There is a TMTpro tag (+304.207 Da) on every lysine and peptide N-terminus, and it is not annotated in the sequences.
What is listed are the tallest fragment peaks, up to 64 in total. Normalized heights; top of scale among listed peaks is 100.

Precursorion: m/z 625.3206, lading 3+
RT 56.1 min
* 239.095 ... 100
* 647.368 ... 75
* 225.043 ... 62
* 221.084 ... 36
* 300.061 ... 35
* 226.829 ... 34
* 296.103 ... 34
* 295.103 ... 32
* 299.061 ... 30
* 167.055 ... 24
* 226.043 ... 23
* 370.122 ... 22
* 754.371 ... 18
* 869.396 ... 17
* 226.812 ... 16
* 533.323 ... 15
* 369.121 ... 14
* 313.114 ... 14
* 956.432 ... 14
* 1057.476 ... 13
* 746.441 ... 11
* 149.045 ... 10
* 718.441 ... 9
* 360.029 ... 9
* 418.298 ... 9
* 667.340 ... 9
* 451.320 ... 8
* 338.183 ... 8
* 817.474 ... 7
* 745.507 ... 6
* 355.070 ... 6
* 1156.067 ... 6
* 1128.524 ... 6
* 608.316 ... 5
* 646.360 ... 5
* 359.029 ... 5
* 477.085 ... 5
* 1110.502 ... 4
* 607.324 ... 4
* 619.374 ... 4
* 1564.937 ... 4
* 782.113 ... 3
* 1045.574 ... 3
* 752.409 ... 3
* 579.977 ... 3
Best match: LDNVATSN[+0.9840]SSIEYR
Estimated probability: 0.99
Modified residues: deamidation on N8; Molecular formula: C73[13C]7H129N19[15N]2O30; Calculated mass: 1872.9390 Da; Mass error: +0.5 ppm; Residues whose order the peaks leave open: S10-E12, Y13-R14
Ion assignments: 338.183: y2 | 667.340: y5 | 754.371: y6 | 869.396: y7 | 956.432: y8 | 1057.476: y9 | 1128.524: y10 | 418.298: b1 | 533.323: b2 | 647.368: b3 | 746.441: b4 | 817.474: b5 | 1110.502: y10-18 | 619.374: a3 | 718.441: a4

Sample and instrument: Protein digestion was performed with trypsin. The mass spectrometer was Orbitrap Fusion Lumos.